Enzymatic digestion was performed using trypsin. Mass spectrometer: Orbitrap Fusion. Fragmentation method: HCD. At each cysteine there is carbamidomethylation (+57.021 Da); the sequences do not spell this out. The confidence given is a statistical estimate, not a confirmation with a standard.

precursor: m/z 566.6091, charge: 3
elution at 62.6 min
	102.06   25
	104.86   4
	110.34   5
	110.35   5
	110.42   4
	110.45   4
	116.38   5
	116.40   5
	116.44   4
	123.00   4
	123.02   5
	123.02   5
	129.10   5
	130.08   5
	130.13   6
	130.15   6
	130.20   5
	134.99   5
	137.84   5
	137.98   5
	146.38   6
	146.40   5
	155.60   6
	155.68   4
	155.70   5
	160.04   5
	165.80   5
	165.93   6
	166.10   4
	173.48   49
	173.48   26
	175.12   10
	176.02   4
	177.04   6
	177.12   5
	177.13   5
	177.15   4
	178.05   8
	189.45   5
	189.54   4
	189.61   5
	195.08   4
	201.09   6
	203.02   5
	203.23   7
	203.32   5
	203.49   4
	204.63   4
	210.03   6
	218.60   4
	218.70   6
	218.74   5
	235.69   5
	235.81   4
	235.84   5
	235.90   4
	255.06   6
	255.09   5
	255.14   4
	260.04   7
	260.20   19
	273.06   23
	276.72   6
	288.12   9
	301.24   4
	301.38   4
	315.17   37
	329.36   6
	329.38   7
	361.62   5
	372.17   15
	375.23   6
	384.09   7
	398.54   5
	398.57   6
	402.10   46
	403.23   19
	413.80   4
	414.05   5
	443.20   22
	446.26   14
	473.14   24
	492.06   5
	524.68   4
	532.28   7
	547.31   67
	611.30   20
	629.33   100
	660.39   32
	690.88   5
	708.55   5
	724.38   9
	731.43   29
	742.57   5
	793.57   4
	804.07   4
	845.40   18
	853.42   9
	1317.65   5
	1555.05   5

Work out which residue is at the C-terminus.
Arginine, R.

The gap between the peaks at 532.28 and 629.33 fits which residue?
The gap is 97.05, which matches proline (P), residue mass 97.05.

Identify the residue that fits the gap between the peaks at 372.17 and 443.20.
gap=71.03; residue=alanine (A); residue mass=71.04

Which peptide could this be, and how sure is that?
SFHAPALETDPEVER - confident

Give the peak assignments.
629.33	y5
315.17	y5^2
102.06	imm E
443.20	b4
611.30	b6
403.23	y3
845.40	y7
372.17	b3
175.12	y1
853.42	b8
724.38	b7
532.28	y4